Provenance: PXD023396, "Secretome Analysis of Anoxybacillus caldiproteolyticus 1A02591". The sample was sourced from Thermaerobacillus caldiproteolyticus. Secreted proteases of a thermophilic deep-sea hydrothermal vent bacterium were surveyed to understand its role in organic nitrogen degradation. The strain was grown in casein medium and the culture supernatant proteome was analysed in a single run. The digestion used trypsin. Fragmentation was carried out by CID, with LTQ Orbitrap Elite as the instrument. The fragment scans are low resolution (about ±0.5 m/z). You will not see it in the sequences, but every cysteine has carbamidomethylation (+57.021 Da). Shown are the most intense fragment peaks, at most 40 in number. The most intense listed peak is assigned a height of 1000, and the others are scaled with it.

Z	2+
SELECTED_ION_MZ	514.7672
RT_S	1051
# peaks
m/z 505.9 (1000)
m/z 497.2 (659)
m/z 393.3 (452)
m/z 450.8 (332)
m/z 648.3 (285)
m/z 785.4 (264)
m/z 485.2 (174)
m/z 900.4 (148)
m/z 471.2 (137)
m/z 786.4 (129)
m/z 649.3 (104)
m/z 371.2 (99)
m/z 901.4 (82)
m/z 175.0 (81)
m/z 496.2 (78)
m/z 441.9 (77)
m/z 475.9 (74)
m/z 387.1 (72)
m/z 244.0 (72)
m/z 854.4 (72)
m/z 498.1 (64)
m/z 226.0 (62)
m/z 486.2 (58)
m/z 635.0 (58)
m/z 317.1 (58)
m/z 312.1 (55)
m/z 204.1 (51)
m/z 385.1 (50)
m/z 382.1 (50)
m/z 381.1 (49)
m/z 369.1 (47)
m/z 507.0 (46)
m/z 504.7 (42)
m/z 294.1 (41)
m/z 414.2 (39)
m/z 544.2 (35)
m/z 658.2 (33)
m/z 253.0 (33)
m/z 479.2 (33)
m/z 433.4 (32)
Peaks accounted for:
- 505.9: precursor-H2O 2+
- 393.3: y6 2+
- 450.8: y7 2+
- 648.3: y5
- 785.4: y6
- 485.2: y4
- 900.4: y7
- 786.4: y6 isotope
- 649.3: y5 isotope
- 371.2: y3
- 901.4: y7 isotope
- 175.0: y1
- 244.0: b2
- 854.4: b7
- 226.0: b2-H2O
- 486.2: y4 isotope
- 381.1: b3
- 544.2: b4
- 658.2: b5
Top hit: KDHYNPVR - confident
Error: -0.1 ppm
Explained intensity: 66%
Backbone bonds with an ion: 6 of 7
Taxon: Thermaerobacillus caldiproteolyticus
Neutral mass: 1027.520 Da
Residues whose order the peaks leave open: P6-V7